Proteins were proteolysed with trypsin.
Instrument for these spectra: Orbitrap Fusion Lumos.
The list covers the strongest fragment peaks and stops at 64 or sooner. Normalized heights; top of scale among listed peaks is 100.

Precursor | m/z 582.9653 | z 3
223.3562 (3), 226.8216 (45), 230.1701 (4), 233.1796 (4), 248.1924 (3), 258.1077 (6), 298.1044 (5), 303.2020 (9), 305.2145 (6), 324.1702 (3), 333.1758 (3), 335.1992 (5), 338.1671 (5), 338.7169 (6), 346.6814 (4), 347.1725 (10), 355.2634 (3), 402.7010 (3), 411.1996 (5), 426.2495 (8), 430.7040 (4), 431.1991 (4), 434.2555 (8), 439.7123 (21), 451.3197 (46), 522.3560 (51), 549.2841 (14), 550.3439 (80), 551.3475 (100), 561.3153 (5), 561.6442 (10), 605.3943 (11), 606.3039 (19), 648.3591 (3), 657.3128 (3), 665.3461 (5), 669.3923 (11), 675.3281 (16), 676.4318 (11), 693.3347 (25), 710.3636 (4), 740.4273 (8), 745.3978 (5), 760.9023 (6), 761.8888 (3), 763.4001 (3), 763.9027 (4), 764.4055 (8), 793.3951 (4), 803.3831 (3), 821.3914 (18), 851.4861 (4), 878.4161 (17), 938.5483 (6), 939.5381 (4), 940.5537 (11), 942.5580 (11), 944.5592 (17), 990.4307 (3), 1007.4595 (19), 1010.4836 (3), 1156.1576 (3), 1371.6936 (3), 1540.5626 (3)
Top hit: [TMTpro]-EDGSQGEAM[Oxidation]AK[TMTpro]
Confidence: 99%
Calculated mass: 1745.8751 Da
Error: -0.6 ppm
Matched intensity: 42%
Precursor neutral mass: 1745.874 Da
Order not fixed by the main ion series: none
Fragment annotation:
223.3562 3 ?
226.8216 45 ?
230.1701 4 ?
233.1796 4 ?
248.1924 3 ?
258.1077 6 internal-GEA
298.1044 5 ?
303.2020 9 y3-CH4SO++
305.2145 6 intact tag
324.1702 3 ?
333.1758 3 ?
335.1992 5 y3++
338.1671 5 ?
338.7169 6 ?
346.6814 4 ?
347.1725 10 ?
355.2634 3 ?
402.7010 3 ?
411.1996 5 ?
426.2495 8 ?
430.7040 4 ?
431.1991 4 ?
434.2555 8 b1
439.7123 21 ?
451.3197 46 y1
522.3560 51 y2
549.2841 14 b2
550.3439 80 ?
551.3475 100 ?
561.3153 5 ?
561.6442 10 ?
605.3943 11 y3-CH4SO
606.3039 19 b3
648.3591 3 ?
657.3128 3 y10++
665.3461 5 a4
669.3923 11 y3
675.3281 16 b4-H2O
676.4318 11 y4-CH4SO
693.3347 25 b4
710.3636 4 ?
740.4273 8 y4
745.3978 5 ?
760.9023 6 ?
761.8888 3 ?
763.4001 3 ?
763.9027 4 ?
764.4055 8 ?
793.3951 4 a5
803.3831 3 b5-H2O
821.3914 18 b5
851.4861 4 ?
878.4161 17 b6
938.5483 6 ?
939.5381 4 ?
940.5537 11 ?
942.5580 11 ?
944.5592 17 ?
990.4307 3 b7-NH3
1007.4595 19 b7
1010.4836 3 ?
1156.1576 3 ?
1371.6936 3 ?
1540.5626 3 ?